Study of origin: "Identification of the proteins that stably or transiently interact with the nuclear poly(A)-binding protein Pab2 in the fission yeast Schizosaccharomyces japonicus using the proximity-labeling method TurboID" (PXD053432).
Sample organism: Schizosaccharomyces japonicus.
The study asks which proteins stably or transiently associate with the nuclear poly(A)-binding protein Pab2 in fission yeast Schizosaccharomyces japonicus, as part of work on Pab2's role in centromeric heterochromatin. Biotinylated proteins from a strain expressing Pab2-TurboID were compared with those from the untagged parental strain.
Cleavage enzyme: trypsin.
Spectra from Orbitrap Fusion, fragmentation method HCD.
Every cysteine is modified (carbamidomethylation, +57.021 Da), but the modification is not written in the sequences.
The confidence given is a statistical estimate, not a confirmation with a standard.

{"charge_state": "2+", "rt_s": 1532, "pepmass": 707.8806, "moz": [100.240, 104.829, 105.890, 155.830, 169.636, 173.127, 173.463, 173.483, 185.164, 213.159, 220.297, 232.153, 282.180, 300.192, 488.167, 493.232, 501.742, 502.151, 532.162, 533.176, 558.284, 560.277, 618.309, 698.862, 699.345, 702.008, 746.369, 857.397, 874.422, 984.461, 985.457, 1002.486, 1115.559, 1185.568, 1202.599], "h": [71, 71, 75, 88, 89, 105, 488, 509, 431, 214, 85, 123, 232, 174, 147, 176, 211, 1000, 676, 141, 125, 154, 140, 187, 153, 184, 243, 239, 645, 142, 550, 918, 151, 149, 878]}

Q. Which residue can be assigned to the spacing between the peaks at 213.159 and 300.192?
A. Peak-to-peak difference 87.033; matches serine (S), residue mass 87.032.

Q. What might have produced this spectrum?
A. VLSIQQQNEEVK [0.99]

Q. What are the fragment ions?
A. y5 at 618.309; y6 at 746.369; y7 at 874.422; y8 at 1002.486; y8++ at 501.742; y9 at 1115.559; y9++ at 558.284; y10 at 1202.599; b2 at 213.159; b3 at 300.192; y7-NH3 at 857.397; y8-H2O at 984.461; y8-NH3 at 985.457; y8-NH3++ at 493.232; y10-NH3 at 1185.568; b3-H2O at 282.180; a2 at 185.164; precursor-H2O++ at 698.862

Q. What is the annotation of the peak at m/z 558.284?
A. The ion at m/z 558.284 is y9++, corresponding to the last 9 residues (IQQQNEEVK), charge 2+.

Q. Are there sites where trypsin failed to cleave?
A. It has none.

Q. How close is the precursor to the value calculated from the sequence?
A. Calculated m/z 707.8805 implies an error of +0.2 ppm.

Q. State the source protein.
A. Ribosome biogenesis protein (rei1, B6K4Y2), residues 51 to 62.